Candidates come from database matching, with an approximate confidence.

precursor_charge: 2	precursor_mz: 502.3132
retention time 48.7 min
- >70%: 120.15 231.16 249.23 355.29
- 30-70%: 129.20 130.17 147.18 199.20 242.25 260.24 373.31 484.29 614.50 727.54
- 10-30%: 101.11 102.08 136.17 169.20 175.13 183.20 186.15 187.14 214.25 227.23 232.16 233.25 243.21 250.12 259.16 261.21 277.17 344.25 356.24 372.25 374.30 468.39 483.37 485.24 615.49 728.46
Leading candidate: EFLLQLLK
Certainty: 99%
Mods: none
Calculated monoisotopic mass: 1002.6114 Da
Mass error: +0.5 ppm
Bonds covered: 5 of 7
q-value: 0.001
Source protein: Large ribosomal subunit protein uL22 (413470, A0A7M7TFH1)
Taxon: Apis mellifera
Annotated peaks: y1 = 147.18, y2 = 260.24, y3 = 373.31, y5 = 614.50, y6 = 727.54, b2 = 277.17, y1-H2O = 129.20, y1-NH3 = 130.17, y2-H2O = 242.25, y3-H2O = 355.29, y4-H2O = 483.37, b2-H2O = 259.16, b3-H2O = 372.25, a2 = 249.23, Imm-F = 120.15, y3-H2O isotope = 356.24, y3 isotope = 374.30, y5 isotope = 615.49, y6 isotope = 728.46

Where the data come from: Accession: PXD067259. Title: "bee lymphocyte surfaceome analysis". The material is from Apis mellifera. The sample: material: hemocytes; extract: cell-surface tryptic shaving peptides. Protein digestion was performed with trypsin. Peptides were fragmented with HCD and the spectra were recorded on Orbitrap Exploris 240. Fragment tolerance: 0.5 m/z.